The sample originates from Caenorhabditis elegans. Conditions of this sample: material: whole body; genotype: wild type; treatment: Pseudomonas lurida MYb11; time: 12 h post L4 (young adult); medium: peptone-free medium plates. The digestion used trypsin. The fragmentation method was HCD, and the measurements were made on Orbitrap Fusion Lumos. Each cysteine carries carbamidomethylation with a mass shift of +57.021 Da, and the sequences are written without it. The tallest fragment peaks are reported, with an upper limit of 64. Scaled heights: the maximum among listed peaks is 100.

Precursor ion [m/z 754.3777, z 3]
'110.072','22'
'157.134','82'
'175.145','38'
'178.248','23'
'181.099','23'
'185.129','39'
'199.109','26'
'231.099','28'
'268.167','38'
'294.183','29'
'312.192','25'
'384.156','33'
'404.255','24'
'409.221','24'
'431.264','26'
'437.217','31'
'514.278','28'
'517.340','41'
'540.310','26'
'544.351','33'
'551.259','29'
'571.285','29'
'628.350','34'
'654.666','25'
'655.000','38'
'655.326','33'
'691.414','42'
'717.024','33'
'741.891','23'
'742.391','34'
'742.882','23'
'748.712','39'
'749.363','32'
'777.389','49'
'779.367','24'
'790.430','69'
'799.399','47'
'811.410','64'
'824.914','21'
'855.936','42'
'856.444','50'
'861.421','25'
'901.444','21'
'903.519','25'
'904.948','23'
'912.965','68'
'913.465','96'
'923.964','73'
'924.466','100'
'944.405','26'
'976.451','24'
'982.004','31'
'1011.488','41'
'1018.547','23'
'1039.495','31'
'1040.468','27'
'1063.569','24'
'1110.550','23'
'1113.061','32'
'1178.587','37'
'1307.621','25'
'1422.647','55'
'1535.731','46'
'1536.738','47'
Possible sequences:
- AITEPTILDECDISADIKEK, probability 0.99
Modified residues: only the fixed ones
Calculated monoisotopic mass: 2260.1144 Da
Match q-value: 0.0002
Protein match: Eukaryotic translation initiation factor 2 subunit 1 (eif-2alpha, Q9BKU3)
Protein positions: 152-171
Organism: Caenorhabditis elegans
Ion assignments: 404.255 y3 +KEK | 517.340 y4 +I | 790.430 y7 +SAD | 903.519 y8 +I | 1018.547 y9 +D | 1178.587 y10 +C | 1307.621 y11 +E | 1422.647 y12 +D | 1535.731 y13 +L | 824.914 y14++ +I | 923.964 y16++ +PT | 185.129 b2 +AI | 268.167 b3-H2O | 157.134 a2 | 748.712 prec-NH3+++ | 294.183 PTI-H2O internal | 312.192 PTI internal | 540.310 PTILD internal | 924.466 y16++ isotope | 1536.738 y13 isotope